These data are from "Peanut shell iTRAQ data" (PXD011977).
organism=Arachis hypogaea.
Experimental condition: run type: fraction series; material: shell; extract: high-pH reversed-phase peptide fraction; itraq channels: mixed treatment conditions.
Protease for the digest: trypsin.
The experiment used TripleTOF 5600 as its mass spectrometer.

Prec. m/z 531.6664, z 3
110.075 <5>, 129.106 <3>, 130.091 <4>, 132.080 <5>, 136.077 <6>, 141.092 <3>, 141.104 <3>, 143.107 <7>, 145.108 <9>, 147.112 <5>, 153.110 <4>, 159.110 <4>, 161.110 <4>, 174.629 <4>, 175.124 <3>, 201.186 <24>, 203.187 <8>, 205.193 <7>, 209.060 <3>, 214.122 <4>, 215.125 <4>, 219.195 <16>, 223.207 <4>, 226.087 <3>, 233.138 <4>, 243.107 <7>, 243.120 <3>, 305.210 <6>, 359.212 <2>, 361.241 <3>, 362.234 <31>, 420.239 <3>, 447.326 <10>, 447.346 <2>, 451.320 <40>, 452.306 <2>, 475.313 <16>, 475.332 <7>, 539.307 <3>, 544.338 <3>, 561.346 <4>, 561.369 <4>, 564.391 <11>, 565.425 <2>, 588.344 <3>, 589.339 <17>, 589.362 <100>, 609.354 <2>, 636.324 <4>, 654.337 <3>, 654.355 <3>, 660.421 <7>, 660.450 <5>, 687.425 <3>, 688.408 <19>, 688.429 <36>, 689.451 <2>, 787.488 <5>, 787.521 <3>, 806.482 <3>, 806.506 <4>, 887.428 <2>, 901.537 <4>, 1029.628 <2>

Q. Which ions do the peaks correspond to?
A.
| m/z | ion |
|---|---|
| 451.320 | y1 +K(+304.21) |
| 564.391 | y2 +I |
| 806.506 | y4 +NQ |
| 362.234 | b1 +(+304.21)-G |
| 475.313 | b2 +L |
| 589.362 | b3 +N |
| 688.429 | b4 +V |
| 787.488 | b5 +V |
| 901.537 | b6 +N |
| 447.326 | a2 |
| 561.369 | a3 |
| 243.107 | internal NQ |

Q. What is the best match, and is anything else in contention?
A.
#1 (+304.21)-GLNVVNQIK(+304.21) (prob. 99%)

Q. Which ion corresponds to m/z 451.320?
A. m/z 451.320 corresponds to y1, i.e. the last residue (K), charge 1+.

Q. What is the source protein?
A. peroxidase (Ahy_B04g069830, A0A444ZDP0), residues 104 to 112.